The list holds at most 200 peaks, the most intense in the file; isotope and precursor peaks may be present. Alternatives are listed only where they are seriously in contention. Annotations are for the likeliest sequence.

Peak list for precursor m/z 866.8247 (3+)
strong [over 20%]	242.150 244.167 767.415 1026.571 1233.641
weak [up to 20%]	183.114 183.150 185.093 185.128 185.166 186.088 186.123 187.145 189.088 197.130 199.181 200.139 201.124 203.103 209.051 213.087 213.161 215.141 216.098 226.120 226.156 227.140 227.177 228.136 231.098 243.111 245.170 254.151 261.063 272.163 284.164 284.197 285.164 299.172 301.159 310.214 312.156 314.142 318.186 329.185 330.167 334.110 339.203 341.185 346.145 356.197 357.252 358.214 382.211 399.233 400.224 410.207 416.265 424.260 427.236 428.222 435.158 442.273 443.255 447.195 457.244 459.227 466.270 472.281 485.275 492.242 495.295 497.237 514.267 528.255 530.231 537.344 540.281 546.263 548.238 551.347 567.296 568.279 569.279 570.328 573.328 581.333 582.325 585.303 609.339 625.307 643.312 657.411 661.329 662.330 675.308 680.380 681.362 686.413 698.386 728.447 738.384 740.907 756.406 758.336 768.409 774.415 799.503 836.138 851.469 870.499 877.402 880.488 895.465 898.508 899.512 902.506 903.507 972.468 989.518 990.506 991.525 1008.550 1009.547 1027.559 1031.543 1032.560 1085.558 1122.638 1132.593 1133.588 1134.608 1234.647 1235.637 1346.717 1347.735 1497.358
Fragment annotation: 244.167 (y_2+) | 1233.641 (y_11+) | 242.150 (LQ internal) | 1026.571 (b_11+) | 767.415 (b_8-H2O+) | 1132.593 (y_10+) | 585.303 (b_6+) | 357.252 (y_3+) | 573.328 (y_5+) | 199.181 (IL-CO internal) | 1234.647 (y_11+ 13C) | 902.506 (y_8+) | 1008.550 (b_11-H2O+) | 1031.543 (y_9+) | 686.413 (y_6+) | 472.281 (y_4+) | 201.124 (IS internal) | 227.177 (IL internal) | 880.488 (b_9-H2O+) | 568.279 (b_6-NH3+) | 226.156 (y_2-H2O+) | 497.237 (b_5-NH3+) | 272.163 (b_3+) | 334.110 (TEC internal) | 330.167 (ITD internal) | 215.141 (LT internal) | 768.409 (b_8-NH3+) | 245.170 (y_2+ 13C) | 799.503 (y_7+) | 185.093 (TT-H2O internal) | 329.185 (SIAG internal) | 698.386 (b_7+) | 299.172 (NAI internal) | 187.145 (LT-CO internal) | 459.227 (ECII internal) | 569.279 (b_6-NH3+ 13C) | 903.507 (y_8+ 13C) | 400.224 (b_4+) | 197.130 (LT-H2O internal) | 1009.547 (b_11-H2O+ 13C) | 567.296 (b_6-H2O+) | 1133.588 (y_10+ 13C) | 382.211 (b_4-H2O+) | 183.114 (IS-H2O internal) | 1346.717 (y_12+) | 443.255 (IITD internal) | 681.362 (b_7-NH3+) | 435.158 (TTEC internal) | 243.111 (QN internal) | 680.380 (b_7-H2O+) | 356.197 (LQN internal) | 254.151 (b_3-H2O+) | 312.156 (ITD-H2O internal) | 185.128 (AL internal) | 213.087 (TE-H2O internal) | 427.236 (ALQN internal) | 346.145 (ECI internal) | 514.267 (b_5+) | 231.098 (TE internal) | 899.512 (b_9+ 13C) | 898.508 (b_9+) | 203.103 (TT internal) | 1122.638 (b_12-NH3+) | 227.140 (y_2-NH3+) | 447.195 (TECI internal) | 284.197 (GIL internal) | 186.088 (NA internal)
Leading candidate: SALQNAISIAGILLTTECIITDIPK, probability 98%
Mods: none; Molecular formula: C115H200N28O37S; Calculated monoisotopic mass: 2597.4350 Da; Matched intensity: 62%; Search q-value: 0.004; Neutral mass: 2597.452 Da

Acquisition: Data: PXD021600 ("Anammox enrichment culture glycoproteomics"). The study's record names Candidatus Kuenenia stuttgartensis and Candidatus Brocadia sapporoensis. Experimental condition: material: enrichment culture biomass. Cleavage enzyme: trypsin. Instrument = Q Exactive; fragmentation = HCD.